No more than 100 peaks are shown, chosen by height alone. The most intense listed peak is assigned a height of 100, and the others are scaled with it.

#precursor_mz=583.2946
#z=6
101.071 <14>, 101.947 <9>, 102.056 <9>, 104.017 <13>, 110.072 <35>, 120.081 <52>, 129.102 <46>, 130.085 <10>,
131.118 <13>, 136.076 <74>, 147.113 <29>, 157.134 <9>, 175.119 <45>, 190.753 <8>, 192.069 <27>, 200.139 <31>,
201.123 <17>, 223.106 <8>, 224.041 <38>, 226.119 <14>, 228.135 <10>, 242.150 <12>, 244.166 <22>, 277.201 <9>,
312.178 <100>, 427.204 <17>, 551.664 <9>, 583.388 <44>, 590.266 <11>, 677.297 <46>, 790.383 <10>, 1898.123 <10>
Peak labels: y1 (175.119) | y2 (312.178) | y3 (427.204) | y4 (590.266) | y5 (677.297) | y6 (790.383) | b2 (242.150) | LS internal (201.123) | imm. Q (101.071) | imm. E (102.056) | imm. H (110.072) | imm. F (120.081) | imm. Y (136.076)
Proposed peptides:
- IQLRPVAIDEERFENRPM(ox)M(ox)YIALSYDHR (prob. 0.90)
Elemental formula: C153H240N44O46S2
Mass error: +0.1 ppm
Matched intensity: 55%
Bonds covered: 7 of 27
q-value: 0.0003
Protein match: Dihydrolipoyllysine-residue succinyltransferase component of 2-oxoglutarate dehydrogenase complex (odhB, P16263)
Residues: 362-389
Species: Bacillus subtilis
Order not fixed by the main ion series: I1-Q2, L3-A22

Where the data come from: The analysed material came from Bacillus subtilis subsp. subtilis str. 168. Sample details: strain: 168. Enzymatic digestion was performed using trypsin. Instrument | Q Exactive.